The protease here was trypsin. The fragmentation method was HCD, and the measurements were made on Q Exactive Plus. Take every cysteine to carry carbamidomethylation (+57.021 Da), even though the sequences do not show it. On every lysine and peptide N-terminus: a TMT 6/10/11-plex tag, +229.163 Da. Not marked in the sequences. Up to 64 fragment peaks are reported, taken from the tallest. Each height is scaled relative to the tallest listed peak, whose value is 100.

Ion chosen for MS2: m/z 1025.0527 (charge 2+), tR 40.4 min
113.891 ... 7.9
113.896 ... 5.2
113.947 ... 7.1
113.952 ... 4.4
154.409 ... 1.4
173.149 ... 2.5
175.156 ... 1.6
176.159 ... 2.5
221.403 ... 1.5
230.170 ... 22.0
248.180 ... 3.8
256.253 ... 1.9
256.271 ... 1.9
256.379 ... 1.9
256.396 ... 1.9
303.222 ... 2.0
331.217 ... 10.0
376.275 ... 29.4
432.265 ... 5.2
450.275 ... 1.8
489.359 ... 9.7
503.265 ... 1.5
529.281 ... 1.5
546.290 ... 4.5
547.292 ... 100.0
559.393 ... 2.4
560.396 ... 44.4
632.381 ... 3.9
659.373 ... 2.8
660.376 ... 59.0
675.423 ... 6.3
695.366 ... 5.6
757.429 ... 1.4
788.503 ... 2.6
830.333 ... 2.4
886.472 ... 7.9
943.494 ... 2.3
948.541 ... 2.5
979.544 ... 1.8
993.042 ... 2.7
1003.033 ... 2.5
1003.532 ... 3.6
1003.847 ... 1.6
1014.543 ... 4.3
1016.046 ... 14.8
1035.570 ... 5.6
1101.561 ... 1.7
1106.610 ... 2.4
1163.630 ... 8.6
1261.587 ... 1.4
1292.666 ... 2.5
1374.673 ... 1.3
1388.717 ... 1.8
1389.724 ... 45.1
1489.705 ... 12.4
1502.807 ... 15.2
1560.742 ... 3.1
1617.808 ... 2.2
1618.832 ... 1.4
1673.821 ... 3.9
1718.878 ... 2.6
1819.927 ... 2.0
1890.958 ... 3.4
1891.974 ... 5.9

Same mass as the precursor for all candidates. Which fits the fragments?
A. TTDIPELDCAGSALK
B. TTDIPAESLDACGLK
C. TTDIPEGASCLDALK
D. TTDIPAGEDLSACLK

TTDIPEGASCLDALK, candidate C. Compare the matched b and y ions: 19 for A, 15 for B, 27 for C and 17 for D.

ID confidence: very strong
Labelled peaks: 547.292 is b3, 660.376 is b4, 1389.724 is y11, 560.396 is y3, 376.275 is y1, 230.170 is tag ion, 1502.807 is y12, 1016.046 is prec-H2O++, 1489.705 is b12, 331.217 is b1, 489.359 is y2, 1163.630 is y9, 886.472 is b6, 675.423 is y4, 1035.570 is y7, 695.366 is y11++, 432.265 is b2, 632.381 is a4, 1673.821 is b14, 1560.742 is b13, 1718.878 is y14, 788.503 is y5, 948.541 is y6, 1292.666 is y10, 1106.610 is y8, 943.494 is b7, 303.222 is a1, 1101.561 is b9, 529.281 is b3-H2O, 1261.587 is b10, 757.429 is b5, 1374.673 is b11